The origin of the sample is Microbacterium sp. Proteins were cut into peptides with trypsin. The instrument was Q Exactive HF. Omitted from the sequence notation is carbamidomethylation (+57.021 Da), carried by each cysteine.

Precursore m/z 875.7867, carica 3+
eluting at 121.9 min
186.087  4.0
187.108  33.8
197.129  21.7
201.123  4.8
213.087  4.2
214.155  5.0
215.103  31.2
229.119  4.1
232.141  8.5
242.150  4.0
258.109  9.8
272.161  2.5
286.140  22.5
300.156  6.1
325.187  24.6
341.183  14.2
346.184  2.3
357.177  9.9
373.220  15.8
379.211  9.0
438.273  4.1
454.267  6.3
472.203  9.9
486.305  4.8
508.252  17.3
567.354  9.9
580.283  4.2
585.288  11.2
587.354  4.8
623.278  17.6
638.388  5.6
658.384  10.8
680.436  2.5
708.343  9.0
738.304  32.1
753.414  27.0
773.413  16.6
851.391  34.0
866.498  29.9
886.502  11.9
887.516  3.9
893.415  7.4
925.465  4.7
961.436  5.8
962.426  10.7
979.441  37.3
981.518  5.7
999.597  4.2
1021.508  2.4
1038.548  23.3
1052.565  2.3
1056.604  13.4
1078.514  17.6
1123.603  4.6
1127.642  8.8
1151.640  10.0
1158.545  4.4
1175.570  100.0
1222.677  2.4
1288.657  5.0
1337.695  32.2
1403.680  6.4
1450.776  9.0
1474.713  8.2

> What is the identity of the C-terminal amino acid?
The residue is arginine (R).

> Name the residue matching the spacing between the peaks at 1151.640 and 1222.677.
Gap: 71.037 | Match: alanine (A) | Residue mass: 71.037

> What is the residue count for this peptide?
It contains 24 residues.

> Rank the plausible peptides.
DVAADLPDKLIADLPVQLDDEFGR
Estimated confidence: secure

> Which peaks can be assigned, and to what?
187.108 [a2], 197.129 [internal PV], 201.123 [internal DL-CO], 213.087 [internal PD], 214.155 [internal QL-CO], 215.103 [b2], 229.119 [internal DL], 232.141 [y2], 242.150 [internal QL], 258.109 [internal AAD], 286.140 [b3], 300.156 [internal ADL], 325.187 [internal PVQ], 341.183 [internal PDK], 357.177 [b4], 379.211 [y3], 438.273 [internal LPVQ], 454.267 [internal LPDK], 472.203 [b5], 508.252 [y4], 567.354 [internal PDKLI], 585.288 [b6], 623.278 [y5], 638.388 [internal PDKLIA], 738.304 [y6], 851.391 [y7], 925.465 [b9], 961.436 [y8-H2O], 962.426 [y8-NH3], 979.441 [y8], 1038.548 [b10], 1078.514 [y9], 1151.640 [b11], 1158.545 [y10-NH3], 1175.570 [y10], 1222.677 [b12], 1288.657 [y11], 1337.695 [b13], 1403.680 [y12], 1450.776 [b14], 1474.713 [y13]

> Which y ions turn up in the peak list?
y2, y3, y4, y5, y6, y7, y8, y9, y10, y11, y12 and y13.

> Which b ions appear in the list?
b2, b3, b4, b5, b6, b9, b10, b11, b12, b13 and b14.

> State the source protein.
DEAD/DEAH box helicase (NMQ05_10520, A0ACD4B272, Microbacterium maritypicum), residues 444 to 467; it is shared, with other genes numbering 1.